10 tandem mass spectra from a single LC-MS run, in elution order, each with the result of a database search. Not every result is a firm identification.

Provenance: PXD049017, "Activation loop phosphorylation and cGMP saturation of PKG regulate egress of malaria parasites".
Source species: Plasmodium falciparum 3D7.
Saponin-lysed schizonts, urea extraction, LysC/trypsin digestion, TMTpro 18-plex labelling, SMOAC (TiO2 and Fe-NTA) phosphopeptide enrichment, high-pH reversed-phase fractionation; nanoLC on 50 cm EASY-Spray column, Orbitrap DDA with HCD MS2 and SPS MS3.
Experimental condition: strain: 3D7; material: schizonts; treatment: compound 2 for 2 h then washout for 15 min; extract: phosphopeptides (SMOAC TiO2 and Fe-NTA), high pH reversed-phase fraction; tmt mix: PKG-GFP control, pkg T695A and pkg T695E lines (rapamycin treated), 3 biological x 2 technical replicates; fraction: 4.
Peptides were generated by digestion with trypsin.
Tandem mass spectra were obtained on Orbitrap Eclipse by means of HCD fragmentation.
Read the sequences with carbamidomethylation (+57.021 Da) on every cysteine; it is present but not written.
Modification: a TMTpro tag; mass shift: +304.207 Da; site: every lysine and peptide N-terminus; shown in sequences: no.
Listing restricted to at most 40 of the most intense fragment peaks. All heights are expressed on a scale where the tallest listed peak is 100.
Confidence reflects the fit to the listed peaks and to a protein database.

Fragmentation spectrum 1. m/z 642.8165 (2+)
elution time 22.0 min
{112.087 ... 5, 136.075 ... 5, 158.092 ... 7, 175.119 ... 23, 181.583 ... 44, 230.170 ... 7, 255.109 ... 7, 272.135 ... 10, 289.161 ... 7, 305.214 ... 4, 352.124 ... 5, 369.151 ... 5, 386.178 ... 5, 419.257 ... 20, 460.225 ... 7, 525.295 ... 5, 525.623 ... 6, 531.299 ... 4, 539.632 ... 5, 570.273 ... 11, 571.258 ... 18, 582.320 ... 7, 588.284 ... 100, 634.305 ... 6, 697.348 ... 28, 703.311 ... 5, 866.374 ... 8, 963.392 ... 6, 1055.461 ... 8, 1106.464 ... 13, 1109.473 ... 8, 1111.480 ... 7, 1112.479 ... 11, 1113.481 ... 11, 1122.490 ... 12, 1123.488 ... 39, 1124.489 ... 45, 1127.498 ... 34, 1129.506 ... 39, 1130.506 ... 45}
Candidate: NYDQGNNR
Confidence in the match: 99%
Cleavages seen: 6 of 7
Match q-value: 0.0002
Protein's organism: Plasmodium falciparum
Measured neutral mass: 1283.618 Da
Fragment ions: y1+ (175.119) | y2+ (289.161) | y4+ (460.225) | y5+ (588.284) | y6+ (703.311) | y7+ (866.374) | b1+ (419.257) | b2+ (582.320) | b3+ (697.348) | y1-NH3+ (158.092) | y2-NH3+ (272.135) | y3-NH3+ (386.178) | y5-NH3+ (571.258) | parent-NH3++ (634.305) | R-NH3 immonium (112.087) | Y immonium (136.075) | tag ion (305.214)

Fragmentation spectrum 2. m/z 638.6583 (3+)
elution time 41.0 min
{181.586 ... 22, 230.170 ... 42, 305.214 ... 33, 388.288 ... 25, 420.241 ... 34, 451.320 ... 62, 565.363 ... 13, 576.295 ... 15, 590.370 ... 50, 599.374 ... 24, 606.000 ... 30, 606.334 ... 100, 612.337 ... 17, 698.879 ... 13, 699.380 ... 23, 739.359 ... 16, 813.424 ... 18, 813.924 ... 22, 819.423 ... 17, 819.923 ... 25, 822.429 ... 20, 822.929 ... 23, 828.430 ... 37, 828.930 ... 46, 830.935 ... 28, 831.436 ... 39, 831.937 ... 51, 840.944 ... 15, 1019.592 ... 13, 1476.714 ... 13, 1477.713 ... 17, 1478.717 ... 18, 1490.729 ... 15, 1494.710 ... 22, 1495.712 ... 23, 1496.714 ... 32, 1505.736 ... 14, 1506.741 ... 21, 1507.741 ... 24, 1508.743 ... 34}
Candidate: DSS[+79.9663]YIRNENK
Confidence in the match: 60%
Alternatives: DS[+79.9663]SYIRNENK 40%
Protein's organism: Plasmodium falciparum
Measured neutral mass: 1912.953 Da
Fragment ions under the best match: y1+ (451.320) | y2+ (565.363) | y9+ (1494.710) | b1+ (420.241) | y7-NH3++ (612.337) | y9-H2O+ (1476.714) | y9-NH3+ (1477.713) | y9-H3PO4++ (698.879) | b3-H3PO4+ (576.295) | b4-H3PO4+ (739.359) | parent-H3PO4+++ (606.000) | tag ion (305.214) | y9-NH3+ iso1 (1478.717) | y9+ iso1 (1495.712) | y9+ iso2 (1496.714)

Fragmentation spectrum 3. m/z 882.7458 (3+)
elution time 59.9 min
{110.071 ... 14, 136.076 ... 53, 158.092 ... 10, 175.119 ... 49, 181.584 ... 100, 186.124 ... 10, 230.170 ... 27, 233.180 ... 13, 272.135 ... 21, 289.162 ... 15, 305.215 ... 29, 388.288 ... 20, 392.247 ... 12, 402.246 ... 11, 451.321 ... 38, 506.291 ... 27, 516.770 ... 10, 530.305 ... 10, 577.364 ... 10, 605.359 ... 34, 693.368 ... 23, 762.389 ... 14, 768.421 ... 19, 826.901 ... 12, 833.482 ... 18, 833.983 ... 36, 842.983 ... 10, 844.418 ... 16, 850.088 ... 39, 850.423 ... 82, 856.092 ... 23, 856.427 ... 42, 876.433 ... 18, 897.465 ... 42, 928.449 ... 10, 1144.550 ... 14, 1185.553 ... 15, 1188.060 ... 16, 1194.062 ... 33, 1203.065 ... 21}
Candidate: SNVYEYNNVERNS[+79.9663]YQINR
Confidence in the match: 99%
Cleavages seen: 10 of 17
Protein's organism: Plasmodium falciparum
Measured neutral mass: 2645.216 Da
Fragment ions: y1+ (175.119) | y2+ (289.162) | y3+ (402.246) | y4+ (530.305) | y5+ (693.368) | b1+ (392.247) | b2+ (506.291) | b3+ (605.359) | b4+ (768.421) | b5+ (897.465) | y1-NH3+ (158.092) | y2-NH3+ (272.135) | y6-H3PO4+ (762.389) | y7-H3PO4+ (876.433) | y8-H3PO4++ (516.770) | b13-H3PO4++ (928.449) | a3+ (577.364) | parent-H3PO4+++ (850.088) | Y immonium (136.076) | tag ion (305.215) | parent-H3PO4+++ iso1 (850.423)

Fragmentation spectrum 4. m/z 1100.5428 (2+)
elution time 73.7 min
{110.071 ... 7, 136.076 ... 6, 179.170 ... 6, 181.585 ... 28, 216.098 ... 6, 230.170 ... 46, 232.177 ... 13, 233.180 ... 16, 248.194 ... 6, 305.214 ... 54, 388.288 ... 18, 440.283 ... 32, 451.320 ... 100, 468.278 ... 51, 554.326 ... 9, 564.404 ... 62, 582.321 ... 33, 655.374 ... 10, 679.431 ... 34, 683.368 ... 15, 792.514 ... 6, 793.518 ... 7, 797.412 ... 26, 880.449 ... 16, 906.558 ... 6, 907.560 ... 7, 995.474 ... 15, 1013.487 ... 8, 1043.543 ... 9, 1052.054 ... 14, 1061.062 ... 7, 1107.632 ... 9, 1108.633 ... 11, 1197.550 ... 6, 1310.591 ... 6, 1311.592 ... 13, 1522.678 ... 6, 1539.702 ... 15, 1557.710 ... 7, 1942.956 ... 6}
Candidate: YNTNT[+79.9663]DSNNIDIK
Confidence in the match: 70%
Alternatives: YNTNTDS[+79.9663]NNIDIK 25%
Protein's organism: Plasmodium falciparum
Measured neutral mass: 2199.071 Da
Fragment ions under the best match: y1+ (451.320) | y2+ (564.404) | y3+ (679.431) | y4+ (792.514) | y5+ (906.558) | y7+ (1107.632) | y7++ (554.326) | b1+ (468.278) | b2+ (582.321) | b3+ (683.368) | b4+ (797.412) | b5-H3PO4+ (880.449) | b6-H3PO4+ (995.474) | b9-H3PO4+ (1310.591) | a1+ (440.283) | a3+ (655.374) | internal NT (216.098) | Y immonium (136.076) | tag ion (305.214) | y5+ iso1 (907.560) | y7+ iso1 (1108.633)

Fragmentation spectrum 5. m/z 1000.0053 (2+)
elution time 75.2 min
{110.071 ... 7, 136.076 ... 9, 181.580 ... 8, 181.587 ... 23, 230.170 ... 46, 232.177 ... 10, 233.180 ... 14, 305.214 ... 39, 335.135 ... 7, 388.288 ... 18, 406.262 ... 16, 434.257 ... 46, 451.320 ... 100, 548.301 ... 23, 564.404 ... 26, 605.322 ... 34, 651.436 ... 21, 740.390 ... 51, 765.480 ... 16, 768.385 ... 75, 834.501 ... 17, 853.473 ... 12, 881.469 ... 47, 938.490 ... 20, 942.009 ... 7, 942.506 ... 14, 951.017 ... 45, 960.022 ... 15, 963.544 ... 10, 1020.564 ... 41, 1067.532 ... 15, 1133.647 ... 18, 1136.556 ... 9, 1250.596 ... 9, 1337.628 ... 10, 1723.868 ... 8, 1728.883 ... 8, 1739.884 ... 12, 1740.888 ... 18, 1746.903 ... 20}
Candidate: ENGYLGES[+79.9663]NSIK
Confidence in the match: 99%
Cleavages seen: 11 of 11
Protein's organism: Plasmodium falciparum
Measured neutral mass: 1997.996 Da
Fragment ions: y1+ (451.320) | y2+ (564.404) | y3+ (651.436) | y4+ (765.480) | b1+ (434.257) | b2+ (548.301) | b3+ (605.322) | b4+ (768.385) | b5+ (881.469) | b6+ (938.490) | b7+ (1067.532) | y5-H3PO4+ (834.501) | y6-H3PO4+ (963.544) | y7-H3PO4+ (1020.564) | y8-H3PO4+ (1133.647) | b8-H3PO4+ (1136.556) | b9-H3PO4+ (1250.596) | b10-H3PO4+ (1337.628) | a1+ (406.262) | a4+ (740.390) | a5+ (853.473) | parent-H3PO4++ (951.017) | internal NGY (335.135) | Y immonium (136.076) | tag ion (305.214)

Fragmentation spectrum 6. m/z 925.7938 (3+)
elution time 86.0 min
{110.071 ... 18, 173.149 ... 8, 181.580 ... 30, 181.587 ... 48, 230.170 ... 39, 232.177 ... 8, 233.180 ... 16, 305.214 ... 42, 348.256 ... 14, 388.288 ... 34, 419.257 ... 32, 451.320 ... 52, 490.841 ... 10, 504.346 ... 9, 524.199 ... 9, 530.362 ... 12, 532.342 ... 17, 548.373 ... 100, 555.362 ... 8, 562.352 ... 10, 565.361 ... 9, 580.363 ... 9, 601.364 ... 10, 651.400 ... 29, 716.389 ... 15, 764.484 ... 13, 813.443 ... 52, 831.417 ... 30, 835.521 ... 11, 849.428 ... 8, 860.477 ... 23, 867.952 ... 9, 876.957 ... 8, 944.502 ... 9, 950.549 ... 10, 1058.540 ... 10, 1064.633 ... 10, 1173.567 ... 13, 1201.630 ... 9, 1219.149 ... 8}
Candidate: NIS[+79.9663]DDINDS[+79.9663]IDEKPK
Confidence in the match: 99%
Cleavages seen: 6 of 14
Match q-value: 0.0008
Protein's organism: Plasmodium falciparum
Measured neutral mass: 2774.360 Da
Fragment ions: y1+ (451.320) | y2+ (548.373) | y3++ (490.841) | y4++ (555.362) | b1+ (419.257) | b2+ (532.342) | y2-H2O+ (530.362) | b3-H3PO4+ (601.364) | b4-H3PO4+ (716.389) | b5-H3PO4+ (831.417) | b6-H3PO4+ (944.502) | b7-H3PO4+ (1058.540) | b8-H3PO4+ (1173.567) | a2+ (504.346) | tag ion (305.214)

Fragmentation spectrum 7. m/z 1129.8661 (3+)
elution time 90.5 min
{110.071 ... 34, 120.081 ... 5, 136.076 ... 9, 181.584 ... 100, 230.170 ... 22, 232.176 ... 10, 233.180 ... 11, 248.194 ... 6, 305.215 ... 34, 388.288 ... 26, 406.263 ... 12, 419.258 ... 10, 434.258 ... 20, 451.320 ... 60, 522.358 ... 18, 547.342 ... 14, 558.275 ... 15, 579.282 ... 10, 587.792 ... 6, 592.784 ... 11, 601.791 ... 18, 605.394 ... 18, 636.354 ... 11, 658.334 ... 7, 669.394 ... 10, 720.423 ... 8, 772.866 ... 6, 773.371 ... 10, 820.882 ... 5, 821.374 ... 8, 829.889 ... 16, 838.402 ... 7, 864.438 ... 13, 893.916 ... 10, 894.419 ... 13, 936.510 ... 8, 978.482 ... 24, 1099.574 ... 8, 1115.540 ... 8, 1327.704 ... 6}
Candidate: TTENNNHSLNDNQLLNYS[+79.9663]FDM[+15.9949]AK
Confidence in the match: 55%
Alternatives: TTENNNHSLNDNQLLNY[+79.9663]SFDM[+15.9949]AK 40%
Protein's organism: Plasmodium falciparum
Measured neutral mass: 3386.576 Da
Fragment ions under the best match: y1+ (451.320) | y2+ (522.358) | y3+ (669.394) | b1+ (406.263) | b3+ (636.354) | b5+ (864.438) | b6+ (978.482) | b7+ (1115.540) | b7++ (558.275) | b8++ (601.791) | b9++ (658.334) | b11++ (772.866) | b12++ (829.889) | b13++ (893.916) | y3-CH4SO+ (605.394) | y4-CH4SO+ (720.423) | b8-H2O++ (592.784) | b12-H2O++ (820.882) | b12-NH3++ (821.374) | H immonium (110.071) | F immonium (120.081) | Y immonium (136.076) | tag ion (305.215) | b11++ iso1 (773.371) | b13++ iso1 (894.419)

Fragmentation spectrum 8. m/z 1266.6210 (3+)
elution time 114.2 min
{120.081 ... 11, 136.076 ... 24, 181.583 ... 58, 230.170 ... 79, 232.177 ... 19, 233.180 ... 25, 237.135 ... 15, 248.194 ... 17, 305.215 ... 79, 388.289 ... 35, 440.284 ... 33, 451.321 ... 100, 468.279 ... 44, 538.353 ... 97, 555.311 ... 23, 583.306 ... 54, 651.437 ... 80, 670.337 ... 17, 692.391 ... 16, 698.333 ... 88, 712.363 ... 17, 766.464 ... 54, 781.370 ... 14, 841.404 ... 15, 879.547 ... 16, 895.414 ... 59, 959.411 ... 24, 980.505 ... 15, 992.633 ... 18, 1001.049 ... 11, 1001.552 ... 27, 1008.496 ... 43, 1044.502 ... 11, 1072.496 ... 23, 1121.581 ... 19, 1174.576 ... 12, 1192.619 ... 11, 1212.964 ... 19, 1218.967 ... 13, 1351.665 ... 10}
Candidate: YDDM[+15.9949]NILAQGEEPRITEDNNS[+79.9663]LLDISK
Confidence in the match: 70%
Alternatives: YDDM[+15.9949]NILAQGEEPRIT[+79.9663]EDNNSLLDISK 20%
Protein's organism: Plasmodium falciparum
Measured neutral mass: 3796.841 Da
Fragment ions under the best match: y1+ (451.321) | y2+ (538.353) | y3+ (651.437) | y4+ (766.464) | y5+ (879.547) | y6+ (992.633) | b1+ (468.279) | b2+ (583.306) | b3+ (698.333) | b5+ (959.411) | b6+ (1072.496) | y15-H3PO4++ (1001.049) | b4-CH4SO+ (781.370) | b5-CH4SO+ (895.414) | b6-CH4SO+ (1008.496) | b7-CH4SO+ (1121.581) | b8-CH4SO+ (1192.619) | a2+ (555.311) | a3+ (670.337) | a6+ (1044.502) | internal PRITED (712.363) | Y immonium (136.076) | tag ion (305.215) | y15-H3PO4++ iso1 (1001.552)

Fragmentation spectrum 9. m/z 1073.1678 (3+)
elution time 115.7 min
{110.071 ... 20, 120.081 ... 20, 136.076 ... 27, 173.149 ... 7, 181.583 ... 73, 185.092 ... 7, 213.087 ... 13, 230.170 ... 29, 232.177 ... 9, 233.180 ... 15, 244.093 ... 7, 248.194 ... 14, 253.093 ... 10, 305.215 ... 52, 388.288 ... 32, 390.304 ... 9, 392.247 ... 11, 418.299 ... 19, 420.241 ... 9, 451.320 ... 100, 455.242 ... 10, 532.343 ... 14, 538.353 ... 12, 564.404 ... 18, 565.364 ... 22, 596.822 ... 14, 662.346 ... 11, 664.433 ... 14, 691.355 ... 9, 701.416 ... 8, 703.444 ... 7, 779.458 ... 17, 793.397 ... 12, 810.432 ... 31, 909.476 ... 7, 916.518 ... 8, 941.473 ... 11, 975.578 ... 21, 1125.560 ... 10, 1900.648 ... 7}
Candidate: LNYDMT[+79.9663]TITEETNEFDHDVNK
Confidence in the match: 40%
Alternatives: LNYDMTT[+79.9663]ITEETNEFDHDVNK 35%; LNYDMTTIT[+79.9663]EETNEFDHDVNK 10%; LNYDMTTITEET[+79.9663]NEFDHDVNK 10%
Protein's organism: Plasmodium falciparum
Measured neutral mass: 3216.482 Da
Fragment ions under the best match: y1+ (451.320) | y2+ (565.364) | y3+ (664.433) | y4+ (779.458) | y5+ (916.518) | b1+ (418.299) | b2+ (532.343) | b4+ (810.432) | b5+ (941.473) | b7-H3PO4+ (1125.560) | a1+ (390.304) | internal NE (244.093) | internal DH (253.093) | H immonium (110.071) | F immonium (120.081) | Y immonium (136.076) | tag ion (305.215)

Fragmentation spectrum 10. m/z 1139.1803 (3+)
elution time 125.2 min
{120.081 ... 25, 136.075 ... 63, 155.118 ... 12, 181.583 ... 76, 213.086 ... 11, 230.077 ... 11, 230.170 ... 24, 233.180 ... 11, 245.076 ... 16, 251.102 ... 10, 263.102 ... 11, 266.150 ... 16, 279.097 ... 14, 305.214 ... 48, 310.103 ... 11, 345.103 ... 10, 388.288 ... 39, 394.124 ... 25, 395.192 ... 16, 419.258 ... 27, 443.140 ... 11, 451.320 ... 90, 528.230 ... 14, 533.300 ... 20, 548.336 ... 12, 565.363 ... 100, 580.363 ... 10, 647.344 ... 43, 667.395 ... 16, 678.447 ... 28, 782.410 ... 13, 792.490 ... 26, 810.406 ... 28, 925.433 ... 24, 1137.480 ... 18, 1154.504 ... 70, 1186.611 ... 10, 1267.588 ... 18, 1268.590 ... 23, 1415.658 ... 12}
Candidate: NNNYDNDIFDEES[+79.9663]IYDDYNINK
Confidence in the match: 45%
Alternatives: NNNYDNDIFDEESIYDDY[+79.9663]NINK 30%; NNNYDNDIFDEESIY[+79.9663]DDYNINK 25%
Protein's organism: Plasmodium falciparum
Measured neutral mass: 3414.519 Da
Fragment ions under the best match: y1+ (451.320) | y2+ (565.363) | y3+ (678.447) | y4+ (792.490) | b1+ (419.258) | b2+ (533.300) | b3+ (647.344) | b4+ (810.406) | b5+ (925.433) | b7+ (1154.504) | b8+ (1267.588) | y2-NH3+ (548.336) | b7-NH3+ (1137.480) | a4+ (782.410) | internal DN (230.077) | internal DE (245.076) | internal YD-CO (251.102) | internal FD (263.102) | internal YD (279.097) | internal DND (345.103) | internal YDD (394.124) | F immonium (120.081) | Y immonium (136.075) | tag ion (305.214) | b8+ iso1 (1268.590)